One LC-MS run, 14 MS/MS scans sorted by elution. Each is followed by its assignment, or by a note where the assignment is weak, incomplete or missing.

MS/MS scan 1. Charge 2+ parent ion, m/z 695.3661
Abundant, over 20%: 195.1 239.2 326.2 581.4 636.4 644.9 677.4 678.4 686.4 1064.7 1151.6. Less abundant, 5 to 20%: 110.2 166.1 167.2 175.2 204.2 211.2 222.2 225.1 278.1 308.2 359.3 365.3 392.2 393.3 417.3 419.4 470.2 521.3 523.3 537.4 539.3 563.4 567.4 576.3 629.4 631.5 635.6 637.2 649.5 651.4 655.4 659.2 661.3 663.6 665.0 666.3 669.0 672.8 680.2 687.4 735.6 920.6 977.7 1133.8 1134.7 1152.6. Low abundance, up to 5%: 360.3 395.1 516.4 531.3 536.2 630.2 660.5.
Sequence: THSSGK[Carbamidomethyl]VLYNAR
Assignment confidence: 0.90
Peak annotations:
239.2,b2
1151.6,y10
1064.7,y9
686.4,precursor-18^2
636.4,y5
644.9,y11^2
326.2,b3
175.2,y1
576.3,y10^2
523.3,y4
977.7,y8
222.2,b2-17
735.6,y6
655.4,b6
211.2,a2
1152.6,y10 iso1
110.2,immonium H
567.4,y10-18^2
920.6,y7
1134.7,y10-17
637.2,y5 iso1
1133.8,y10-18
308.2,b3-18
470.2,b5
360.3,y3
395.1,b4-18

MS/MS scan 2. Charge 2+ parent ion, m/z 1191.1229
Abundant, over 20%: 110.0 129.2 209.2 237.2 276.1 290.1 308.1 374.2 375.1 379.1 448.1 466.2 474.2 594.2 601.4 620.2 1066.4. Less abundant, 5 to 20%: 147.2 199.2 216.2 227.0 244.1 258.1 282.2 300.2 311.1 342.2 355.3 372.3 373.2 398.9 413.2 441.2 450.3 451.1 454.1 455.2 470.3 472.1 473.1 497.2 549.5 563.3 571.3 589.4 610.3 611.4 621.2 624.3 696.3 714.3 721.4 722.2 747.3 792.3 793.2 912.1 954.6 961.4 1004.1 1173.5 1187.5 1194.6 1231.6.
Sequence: HVAASKPEFVKPEDVSADVVEK
Assignment confidence: 0.99
Peak annotations:
237.2,b2
209.2,a2
594.2,b6
290.1,b3-18
308.1,b3
379.1,b4
474.2,y4
375.1,y3
466.2,b5
448.1,b5-18
1066.4,b10
276.1,y2
954.6,b18^2
258.1,y2-18
792.3,a8
747.3,y7
1194.6,b11
1187.5,y11
147.2,y1
589.4,y5
961.4,y9
1004.1,b19^2
571.3,y5-18

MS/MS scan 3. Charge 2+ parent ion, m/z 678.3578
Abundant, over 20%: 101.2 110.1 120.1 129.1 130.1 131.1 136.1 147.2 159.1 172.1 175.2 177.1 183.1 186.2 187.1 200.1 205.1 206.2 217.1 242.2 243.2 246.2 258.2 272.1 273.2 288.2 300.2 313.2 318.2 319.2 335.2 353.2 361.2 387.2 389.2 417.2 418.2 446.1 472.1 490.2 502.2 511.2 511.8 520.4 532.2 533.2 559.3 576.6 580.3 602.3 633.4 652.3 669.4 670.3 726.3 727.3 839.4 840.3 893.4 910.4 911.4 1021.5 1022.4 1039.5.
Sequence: GFLQALGHN[Deamidated]GNVK
Assignment confidence: 0.85
Also possible: GFLQALGHNGN[Deamidated]VK (0.10)
These differ only in where the modification sits.
Peak annotations, taking the likeliest candidate:
205.1,b2
177.1,a2
129.1,y1-18
532.2,y5
726.3,y7
120.1,immonium F
147.2,y1
417.2,y4
669.4,precursor-18^2
318.2,b3
910.4,y9
839.4,y8
110.1,immonium H
300.2,b3-18
1021.5,y10-17
246.2,y2
893.4,y9-17
335.2,y6^2
446.1,b4
187.1,b2-18
652.3,y6-17

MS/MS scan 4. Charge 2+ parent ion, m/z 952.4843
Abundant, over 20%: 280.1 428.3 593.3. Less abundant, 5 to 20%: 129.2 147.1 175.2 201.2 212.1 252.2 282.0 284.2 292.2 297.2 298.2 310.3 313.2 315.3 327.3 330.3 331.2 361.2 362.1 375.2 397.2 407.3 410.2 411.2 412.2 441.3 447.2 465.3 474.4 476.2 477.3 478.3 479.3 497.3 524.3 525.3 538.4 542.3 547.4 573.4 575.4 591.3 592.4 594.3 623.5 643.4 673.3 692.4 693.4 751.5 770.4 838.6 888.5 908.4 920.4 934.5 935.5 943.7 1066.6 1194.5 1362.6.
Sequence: EK[Carbamidomethyl]INPAGAPNYVPGEYK
Assignment confidence: 0.70
Peak annotations:
593.3,y5
428.3,b3
1066.6,y9
838.6,b8
310.3,y2
525.3,b4-17
298.2,b2-17
594.3,y5 iso1
542.3,b4
479.3,y4-17
478.3,y4-18
692.4,y6 or b6-18
315.3,b2
943.7,precursor-18^2
524.3,b4-18
129.2,y1-18
575.4,y5-18
297.2,b2-18
147.1,y1
476.2,y8-18^2
410.2,b3-18
1362.6,y13
292.2,y2-18

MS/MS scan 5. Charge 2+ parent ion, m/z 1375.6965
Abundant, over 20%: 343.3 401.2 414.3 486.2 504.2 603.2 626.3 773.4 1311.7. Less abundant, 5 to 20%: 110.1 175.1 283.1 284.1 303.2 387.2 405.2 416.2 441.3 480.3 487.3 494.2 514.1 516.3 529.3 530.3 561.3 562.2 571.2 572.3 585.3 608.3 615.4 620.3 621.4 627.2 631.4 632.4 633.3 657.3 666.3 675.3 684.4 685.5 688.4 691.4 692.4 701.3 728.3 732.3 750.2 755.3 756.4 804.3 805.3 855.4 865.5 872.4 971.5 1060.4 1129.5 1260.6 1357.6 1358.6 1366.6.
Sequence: TNYDHPNAMDHSLLFQHLQALKR at M+1
Assignment confidence: 0.90
Peak annotations:
603.2,a5
631.4,b5
175.1,y1
1060.4,y18^2
684.4,y11^2
110.1,immonium H
615.4,y5
303.2,y2
865.5,y7
416.2,y3
632.4,b5 iso1
494.2,b4
728.3,b6

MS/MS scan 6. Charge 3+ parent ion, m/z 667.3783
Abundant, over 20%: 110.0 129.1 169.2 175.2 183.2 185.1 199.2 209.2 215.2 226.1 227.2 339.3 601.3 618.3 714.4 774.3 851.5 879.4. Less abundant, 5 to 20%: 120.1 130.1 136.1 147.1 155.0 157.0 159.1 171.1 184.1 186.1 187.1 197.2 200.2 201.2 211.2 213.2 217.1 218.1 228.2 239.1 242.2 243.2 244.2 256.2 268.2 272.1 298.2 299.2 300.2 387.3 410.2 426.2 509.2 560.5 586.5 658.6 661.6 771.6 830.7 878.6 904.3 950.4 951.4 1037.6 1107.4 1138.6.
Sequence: DKPLGAVALK[Carbamidomethyl]SFQEQLAK
Assignment confidence: 0.35
Peak annotations:
129.1,y1-18
226.1,b2-18
879.4,y16^2
774.3,y14^2
147.1,y1
830.7,y15^2
218.1,y2
586.5,y16^3
244.2,b2
950.4,y8
120.1,immonium F
256.2,b5^2
201.2,y2-17
661.6,precursor-18^3
171.1,b3^2
771.6,b14^2

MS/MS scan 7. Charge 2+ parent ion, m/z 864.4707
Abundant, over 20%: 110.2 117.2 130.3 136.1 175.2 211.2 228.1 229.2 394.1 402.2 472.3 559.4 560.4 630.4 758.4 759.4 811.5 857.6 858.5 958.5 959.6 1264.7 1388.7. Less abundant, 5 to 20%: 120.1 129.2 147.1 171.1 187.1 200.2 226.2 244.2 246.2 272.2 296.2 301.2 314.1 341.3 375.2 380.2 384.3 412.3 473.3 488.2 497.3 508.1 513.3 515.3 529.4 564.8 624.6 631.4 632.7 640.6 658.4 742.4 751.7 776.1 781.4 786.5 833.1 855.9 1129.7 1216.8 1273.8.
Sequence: VQLNGSGLTVQ[Deamidated]ASPLSR
Assignment confidence: 0.80
Also possible: VQLN[Deamidated]GSGLTVQASPLSR (0.10)
These differ only in where the modification sits.
Peak annotations, taking the likeliest candidate:
228.1,b2
959.6,y9
472.3,y4
630.4,y6
175.2,y1
559.4,y5
858.5,y8
211.2,b2-17
759.4,y7
1129.7,y11
742.4,y7-17
200.2,a2
341.3,b3
1273.8,y13
375.2,y3
244.2,y2-18
1216.8,y12

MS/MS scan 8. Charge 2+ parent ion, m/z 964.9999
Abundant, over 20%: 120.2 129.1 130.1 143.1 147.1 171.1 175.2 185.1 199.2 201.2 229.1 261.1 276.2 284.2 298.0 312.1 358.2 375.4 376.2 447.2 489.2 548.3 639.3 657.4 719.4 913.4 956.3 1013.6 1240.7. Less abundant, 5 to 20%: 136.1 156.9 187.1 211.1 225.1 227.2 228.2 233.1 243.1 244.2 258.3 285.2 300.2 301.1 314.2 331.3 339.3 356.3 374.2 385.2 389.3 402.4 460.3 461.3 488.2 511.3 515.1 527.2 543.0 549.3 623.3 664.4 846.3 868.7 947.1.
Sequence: DIFLLSPDDGAKPGQ[Deamidated]QVK
Assignment confidence: 0.85
Also possible: DIFLLSPDDGAKPGQQ[Deamidated]VK (0.10)
These differ only in where the modification sits.
Peak annotations, taking the likeliest candidate:
376.2,b3
657.4,y6
229.1,b2
489.2,b4
129.1,y1-18
201.2,a2
1240.7,y12
913.4,y9
147.1,y1
120.2,immonium F
358.2,b3-18
639.3,y6-18
461.3,a4
228.2,y2-18
211.1,b2-18
664.4,y13^2
374.2,y3

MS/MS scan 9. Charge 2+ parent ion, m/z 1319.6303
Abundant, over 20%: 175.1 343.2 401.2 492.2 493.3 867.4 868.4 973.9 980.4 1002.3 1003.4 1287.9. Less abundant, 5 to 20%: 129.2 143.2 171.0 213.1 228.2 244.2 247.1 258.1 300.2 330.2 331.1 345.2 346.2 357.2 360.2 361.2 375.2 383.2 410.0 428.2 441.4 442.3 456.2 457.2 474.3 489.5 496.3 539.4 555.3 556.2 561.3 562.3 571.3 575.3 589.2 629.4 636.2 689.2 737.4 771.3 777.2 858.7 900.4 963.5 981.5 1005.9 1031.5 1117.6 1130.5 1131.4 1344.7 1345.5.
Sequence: AVETIDFM[Oxidation]TAHW[Dioxidation]AHLPYDFLGR
Assignment confidence: 0.80
Peak annotations:
867.4,y7
492.2,y4
868.4,y7 iso1
175.1,y1
980.4,y8
493.3,y4 iso1
401.2,b4
171.0,b2
589.2,y5-18
383.2,b4-18
1117.6,y9
981.5,y8 iso1
300.2,b3
143.2,a2
629.4,b6
474.3,y4-18
496.3,b5-18
345.2,y3
858.7,y14^2

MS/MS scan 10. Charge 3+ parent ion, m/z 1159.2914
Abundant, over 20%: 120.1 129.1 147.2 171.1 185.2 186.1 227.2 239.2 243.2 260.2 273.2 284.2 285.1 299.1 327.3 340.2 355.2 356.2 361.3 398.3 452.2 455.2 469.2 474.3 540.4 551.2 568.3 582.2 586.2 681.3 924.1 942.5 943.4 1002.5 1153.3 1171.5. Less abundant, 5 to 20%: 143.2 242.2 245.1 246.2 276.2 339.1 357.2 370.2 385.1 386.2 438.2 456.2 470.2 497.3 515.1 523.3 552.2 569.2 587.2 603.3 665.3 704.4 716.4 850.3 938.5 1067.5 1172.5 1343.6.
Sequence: VAIANVLKEEGFIEDFKVEGDTKPELELTLK at M+1
Assignment confidence: 0.50
Peak annotations:
129.1,y1-18
469.2,b5
942.5,y8
284.2,b3
568.3,b6
171.1,b2
551.2,b6-17
943.4,y8 iso1
361.3,y3
474.3,y4
147.2,y1
452.2,b5-17
924.1,y16^2
1171.5,y10
243.2,y2-17
586.2,y5-17 or y10^2
120.1,immonium F
260.2,y2
327.3,a4
681.3,b7
355.2,b4
1002.5,b18^2
1343.6,y12
716.4,y6
242.2,y2-18
552.2,b6-17 iso1
603.3,y5
569.2,b6 iso1
470.2,b5 iso1
1067.5,b10
938.5,b9
1172.5,y10 iso1

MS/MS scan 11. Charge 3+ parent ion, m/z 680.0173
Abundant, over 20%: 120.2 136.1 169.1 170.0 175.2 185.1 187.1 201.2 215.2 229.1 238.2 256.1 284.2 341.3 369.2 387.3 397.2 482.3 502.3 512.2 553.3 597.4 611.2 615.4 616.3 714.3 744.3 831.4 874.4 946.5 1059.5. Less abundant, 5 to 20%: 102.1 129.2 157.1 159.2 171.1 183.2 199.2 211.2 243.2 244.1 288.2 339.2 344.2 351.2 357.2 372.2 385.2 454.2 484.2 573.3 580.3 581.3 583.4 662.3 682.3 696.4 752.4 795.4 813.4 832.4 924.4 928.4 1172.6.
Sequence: AN[Ammonia-loss]DIDVPSALIDSEIDVLR
Assignment confidence: 0.70
Peak annotations:
946.5,y8
369.2,y3-18 or a4
512.2,b5
397.2,b4
1059.5,y9
615.4,y5
831.4,y7
256.1,a3
284.2,b3
175.2,y1
502.3,y4
714.3,y13^2
611.2,b6
169.1,b2
387.3,y3
597.4,y5-18
744.3,y6
795.4,b8
157.1,y1-18
288.2,y2
1172.6,y10
484.2,a5 or y4-18
832.4,y7 iso1

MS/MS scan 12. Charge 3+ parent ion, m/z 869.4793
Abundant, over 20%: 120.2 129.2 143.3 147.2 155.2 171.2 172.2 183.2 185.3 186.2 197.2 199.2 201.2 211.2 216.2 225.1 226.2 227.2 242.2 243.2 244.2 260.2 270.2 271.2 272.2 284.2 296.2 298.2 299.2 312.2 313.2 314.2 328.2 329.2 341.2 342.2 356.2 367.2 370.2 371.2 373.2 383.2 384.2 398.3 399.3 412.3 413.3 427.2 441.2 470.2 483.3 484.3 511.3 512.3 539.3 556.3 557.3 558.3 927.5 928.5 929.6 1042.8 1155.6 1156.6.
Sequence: unassigned

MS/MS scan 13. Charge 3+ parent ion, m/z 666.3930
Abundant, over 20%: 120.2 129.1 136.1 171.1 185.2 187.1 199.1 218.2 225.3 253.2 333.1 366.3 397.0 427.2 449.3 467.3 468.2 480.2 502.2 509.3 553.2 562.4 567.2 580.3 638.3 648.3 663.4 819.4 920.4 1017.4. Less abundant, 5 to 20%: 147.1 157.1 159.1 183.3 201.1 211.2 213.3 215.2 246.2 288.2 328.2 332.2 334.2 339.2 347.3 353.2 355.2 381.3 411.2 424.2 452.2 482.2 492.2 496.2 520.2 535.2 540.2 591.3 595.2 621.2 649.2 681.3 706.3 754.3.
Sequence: [Delta:H(2)C(2)]-LIITITEGIPTLDMLTVK
Assignment confidence: 0.90
Peak annotations:
449.3,b4-18
1017.4,y9
509.3,y9^2
562.4,b5-18
467.3,b4
253.2,b2
920.4,y8
663.4,b6-18
366.3,b3
819.4,y7
580.3,b5
468.2,b4 iso1
147.1,y1
706.3,y6
591.3,y5
246.2,y2
681.3,b6
347.3,y3

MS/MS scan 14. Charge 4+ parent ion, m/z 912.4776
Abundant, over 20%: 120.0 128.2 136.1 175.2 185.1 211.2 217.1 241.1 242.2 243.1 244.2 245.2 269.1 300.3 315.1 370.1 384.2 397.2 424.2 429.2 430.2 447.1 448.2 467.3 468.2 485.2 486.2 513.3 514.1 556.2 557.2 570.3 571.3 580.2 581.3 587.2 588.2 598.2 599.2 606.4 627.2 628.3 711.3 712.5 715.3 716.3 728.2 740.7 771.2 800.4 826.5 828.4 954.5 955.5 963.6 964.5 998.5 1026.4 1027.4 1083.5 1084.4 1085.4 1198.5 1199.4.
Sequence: [Acetyl]-IIDTLIDAGANALELGVPFSDPLADGPTIQNANLR
Assignment confidence: 0.40
Peak annotations:
580.2,b5-18
485.2,b4
963.6,y18^2
1084.4,b21^2
711.3,b6
598.2,b5
1083.5,y10
715.3,y6
120.0,immonium F
241.1,a2
1026.4,y9
587.2,y5
826.5,b7
486.2,b4 iso1
269.1,b2
243.1,b4^2
828.4,y7
954.5,b9
1198.5,y11
175.2,y1

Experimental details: The sample originates from Salmonella phage SPN3US. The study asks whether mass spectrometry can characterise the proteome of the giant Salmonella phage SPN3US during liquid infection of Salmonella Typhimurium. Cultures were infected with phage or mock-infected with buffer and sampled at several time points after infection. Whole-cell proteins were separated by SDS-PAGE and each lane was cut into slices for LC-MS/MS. Sample conditions: material: cells; medium: M9CA medium with glucose. The enzyme used for digestion was trypsin. Acquired on Orbitrap Fusion Lumos. Fragment tolerance: 0.5 m/z.